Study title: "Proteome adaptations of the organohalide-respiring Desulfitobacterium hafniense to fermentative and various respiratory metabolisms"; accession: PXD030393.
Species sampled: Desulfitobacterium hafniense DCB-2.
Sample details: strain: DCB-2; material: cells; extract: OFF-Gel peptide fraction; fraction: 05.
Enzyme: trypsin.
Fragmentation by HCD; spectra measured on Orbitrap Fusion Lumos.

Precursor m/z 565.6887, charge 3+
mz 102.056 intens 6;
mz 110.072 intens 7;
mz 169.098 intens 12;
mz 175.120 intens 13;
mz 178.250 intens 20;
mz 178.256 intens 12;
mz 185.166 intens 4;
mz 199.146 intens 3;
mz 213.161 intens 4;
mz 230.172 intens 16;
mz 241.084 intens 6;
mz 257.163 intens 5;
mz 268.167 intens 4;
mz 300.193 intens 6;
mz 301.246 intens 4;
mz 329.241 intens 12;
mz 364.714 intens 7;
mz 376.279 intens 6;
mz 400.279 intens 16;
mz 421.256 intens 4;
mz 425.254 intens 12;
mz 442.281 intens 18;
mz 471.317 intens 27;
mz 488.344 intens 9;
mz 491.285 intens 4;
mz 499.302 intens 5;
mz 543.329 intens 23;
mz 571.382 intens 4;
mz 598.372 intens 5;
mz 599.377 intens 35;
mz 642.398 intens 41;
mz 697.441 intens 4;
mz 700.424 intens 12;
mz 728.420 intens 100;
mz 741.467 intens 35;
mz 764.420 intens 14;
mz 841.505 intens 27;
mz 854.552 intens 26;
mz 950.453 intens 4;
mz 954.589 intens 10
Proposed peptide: (tmt)-VAAQEILVVTPAVR
Estimated probability: 99%
Mods: a TMT 6/10/11-plex tag on the N-terminus | Calculated monoisotopic mass: 1694.0293 Da | Mass error: +8.8 ppm | Explained intensity: 82% | Bonds covered: 11 of 13 | Source protein: Twitching motility protein (Dhaf_3527, B8FQ84) | Observed mass: 1694.044 Da
Explained peaks:
102.056,imm(E)
169.098,internal-PA
175.120,y1
185.166,internal-LV-CO
199.146,internal-VV
213.161,internal-LV
230.172,whole tag
257.163,y2-NH3
268.167,internal-PAV
300.193,internal-VVT
301.246,a1
329.241,b1
400.279,b2
425.254,y4-NH3
442.281,y4
471.317,b3
543.329,y5
571.382,a4
599.377,b4
642.398,y6
700.424,a5
728.420,b5
741.467,y7
841.505,b6
854.552,y8
954.589,b7